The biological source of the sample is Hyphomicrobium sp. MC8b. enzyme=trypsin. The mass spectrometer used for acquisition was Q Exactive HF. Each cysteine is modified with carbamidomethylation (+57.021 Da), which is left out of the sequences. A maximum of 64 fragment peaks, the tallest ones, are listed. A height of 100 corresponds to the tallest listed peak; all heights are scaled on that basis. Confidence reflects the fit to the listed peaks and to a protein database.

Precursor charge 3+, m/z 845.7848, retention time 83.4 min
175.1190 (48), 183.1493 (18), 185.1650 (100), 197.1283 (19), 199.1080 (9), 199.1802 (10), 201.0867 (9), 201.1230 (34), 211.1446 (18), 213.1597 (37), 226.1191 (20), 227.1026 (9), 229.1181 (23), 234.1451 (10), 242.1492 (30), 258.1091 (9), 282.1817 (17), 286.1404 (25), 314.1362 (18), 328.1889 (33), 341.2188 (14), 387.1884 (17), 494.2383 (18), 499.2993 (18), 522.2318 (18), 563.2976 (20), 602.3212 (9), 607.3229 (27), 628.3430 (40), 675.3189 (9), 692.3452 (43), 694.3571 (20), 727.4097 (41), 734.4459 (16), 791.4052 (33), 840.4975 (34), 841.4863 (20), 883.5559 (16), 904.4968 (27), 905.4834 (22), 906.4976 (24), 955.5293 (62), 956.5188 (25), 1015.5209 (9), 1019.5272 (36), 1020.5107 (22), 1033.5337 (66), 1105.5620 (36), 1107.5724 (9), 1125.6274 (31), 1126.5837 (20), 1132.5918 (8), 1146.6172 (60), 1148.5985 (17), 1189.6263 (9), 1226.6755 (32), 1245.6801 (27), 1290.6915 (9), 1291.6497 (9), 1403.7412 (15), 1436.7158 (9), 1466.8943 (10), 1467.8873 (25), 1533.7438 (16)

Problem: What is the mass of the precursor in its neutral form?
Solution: 2534.333 Da, calculated as (m/z − 1.00728) × 3.

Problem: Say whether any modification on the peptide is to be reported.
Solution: Yes. Modification(s): oxidation on M20.

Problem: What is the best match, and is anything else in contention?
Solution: LQVEHPVTELVTGIDLVEQM[+15.9949]IR
Confidence: 0.99

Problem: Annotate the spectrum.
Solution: b9 at 1033.5337 | b10 at 1146.6172 | y1 at 175.1190 | y5 at 692.3452 | y6-64 at 727.4097 | y5-64 at 628.3430 | y8 at 1019.5272 | y7-64 at 840.4975 | int DLV at 328.1889 | y6 at 791.4052 | y11-64 at 1226.6755 | y10-64 at 1125.6274 | b2 at 242.1492 | b11 at 1245.6801 | b8 at 904.4968 | b5 at 607.3229 | int GID at 286.1404 | y17-17(2+) at 956.5188 | y4 at 563.2976 | int QVEH at 494.2383 | y4-64 at 499.2993 | int TGID at 387.1884 | b13 at 1403.7412 | b3 at 341.2188 | y11 at 1290.6915 | b9-18 at 1015.5209 | y10 at 1189.6263 | y5-17 at 675.3189 | y9 at 1132.5918